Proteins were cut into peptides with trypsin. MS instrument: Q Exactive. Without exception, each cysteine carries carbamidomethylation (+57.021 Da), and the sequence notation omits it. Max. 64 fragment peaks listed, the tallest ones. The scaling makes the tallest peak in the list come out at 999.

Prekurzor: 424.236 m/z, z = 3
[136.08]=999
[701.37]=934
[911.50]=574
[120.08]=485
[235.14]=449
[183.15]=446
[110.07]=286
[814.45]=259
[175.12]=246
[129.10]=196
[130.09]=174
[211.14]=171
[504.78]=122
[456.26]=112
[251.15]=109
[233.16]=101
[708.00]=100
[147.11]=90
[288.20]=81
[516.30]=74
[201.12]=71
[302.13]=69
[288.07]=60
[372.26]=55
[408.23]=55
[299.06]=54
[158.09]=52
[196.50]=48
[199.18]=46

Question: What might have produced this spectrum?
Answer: YVPPIFEHLR (99%)

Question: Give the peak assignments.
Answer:
  110.07 H immonium
  120.08 F immonium
  136.08 Y immonium
  158.09 y1-17
  175.12 y1
  183.15 PI-28 internal
  211.14 PI internal
  235.14 a2
  251.15 HL internal
  288.20 y2
  408.23 y3-17
  456.26 y7^2
  504.78 y8^2
  701.37 y5
  814.45 y6
  911.50 y7